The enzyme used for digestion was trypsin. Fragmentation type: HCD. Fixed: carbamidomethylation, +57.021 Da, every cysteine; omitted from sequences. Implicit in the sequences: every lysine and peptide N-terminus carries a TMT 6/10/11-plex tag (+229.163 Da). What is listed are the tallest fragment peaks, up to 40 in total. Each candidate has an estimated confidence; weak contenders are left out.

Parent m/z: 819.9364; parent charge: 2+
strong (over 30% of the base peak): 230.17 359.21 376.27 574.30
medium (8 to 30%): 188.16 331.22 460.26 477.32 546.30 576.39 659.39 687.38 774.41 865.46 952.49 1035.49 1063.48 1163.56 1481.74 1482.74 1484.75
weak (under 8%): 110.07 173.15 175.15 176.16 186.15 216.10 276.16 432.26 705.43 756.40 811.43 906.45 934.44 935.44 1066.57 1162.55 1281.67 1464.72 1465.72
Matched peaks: {"376.27": "y1", "477.32": "y2", "576.39": "y3", "705.43": "y4", "865.46": "y5", "952.49": "y6", "359.21": "b1", "460.26": "b2", "574.30": "b3", "687.38": "b4", "774.41": "b5", "934.44": "b6", "1063.48": "b7", "1162.55": "b8", "756.40": "b5-H2O", "331.22": "a1", "432.26": "a2", "546.30": "a3", "659.39": "a4", "906.45": "a6", "1035.49": "a7", "811.43": "precursor-NH3(2+)", "216.10": "internal-TN", "230.17": "intact tag", "935.44": "b6+i", "1163.56": "b8+i"}
Top candidate: ETNLSCEVTK (99%)
Mods: only the fixed ones
Molecular formula: C63[13C]8H121N15[15N]2O24S
Precursor mass error: -7.2 ppm
Cleavages seen: 9 of 9
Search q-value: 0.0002
Observed mass: 1637.858 Da
Order not shown by the fragments: none